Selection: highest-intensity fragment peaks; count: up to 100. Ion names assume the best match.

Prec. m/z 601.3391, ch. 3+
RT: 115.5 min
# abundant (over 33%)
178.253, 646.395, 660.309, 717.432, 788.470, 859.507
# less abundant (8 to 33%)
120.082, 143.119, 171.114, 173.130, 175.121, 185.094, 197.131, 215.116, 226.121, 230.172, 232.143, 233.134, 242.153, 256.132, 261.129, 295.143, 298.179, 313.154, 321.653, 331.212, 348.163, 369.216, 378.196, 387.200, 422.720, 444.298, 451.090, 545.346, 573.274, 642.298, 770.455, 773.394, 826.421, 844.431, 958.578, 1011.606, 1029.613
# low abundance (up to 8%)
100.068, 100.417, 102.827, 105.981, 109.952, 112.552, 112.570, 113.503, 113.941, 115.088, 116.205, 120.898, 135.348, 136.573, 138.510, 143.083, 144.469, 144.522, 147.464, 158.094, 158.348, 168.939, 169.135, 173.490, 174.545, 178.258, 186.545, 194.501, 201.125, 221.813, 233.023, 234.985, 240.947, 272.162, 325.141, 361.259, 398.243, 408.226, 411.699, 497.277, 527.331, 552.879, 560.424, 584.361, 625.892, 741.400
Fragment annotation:
  175.121 y1 +R
  232.143 y2 +G
  331.212 y3 +V
  444.298 y4 +L
  545.346 y5 +T
  646.395 y6 +T
  717.432 y7 +A
  788.470 y8 +A
  859.507 y9 +A
  958.578 y10 +V
  1029.613 y11 +A
  261.129 b2 +M(ox)I
  348.163 b3 +S
  573.274 b5 +PQ
  660.309 b6 +S
  773.394 b7 +I
  844.431 b8 +A
  158.094 y1-NH3
  215.116 y2-NH3
  527.331 y5-H2O
  770.455 y8-H2O
  1011.606 y11-H2O
  197.131 b2-CH4SO
  642.298 b6-H2O
  826.421 b8-H2O
  233.134 a2
  115.088 int AA-CO
  143.083 int AA
  143.119 int AV-CO
  171.114 int AV
  173.130 int IS-CO
  185.094 int SP
  201.125 int IS
  226.121 int PQ
  242.153 int AVA
  272.162 int SIA
  295.143 int SPQ-H2O
  298.179 int ISP
  313.154 int SPQ
  497.277 int PQSIA
Best match: M(ox)ISPQSIAVAAATTLVGR
Certainty: very high
Mods: oxidation on M1 | Elemental formula: C77H136N22O25S | Calculated monoisotopic mass: 1800.9768 Da | Bond coverage: 15 of 17 | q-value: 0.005 | Protein: L-lactate permease (Dhaf_3406, B8FPJ2) | Position in protein: 492-509 | Neutral mass: 1800.995 Da | Residues whose order the peaks leave open: M1-I2, P4-Q5

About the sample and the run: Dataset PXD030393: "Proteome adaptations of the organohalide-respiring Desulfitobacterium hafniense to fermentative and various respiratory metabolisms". Species of origin: Desulfitobacterium hafniense DCB-2. Experimental condition: strain: DCB-2; material: cells; extract: OFF-Gel peptide fraction; fraction: 12. Cleavage enzyme: trypsin. Acquired on Orbitrap Fusion Lumos with HCD.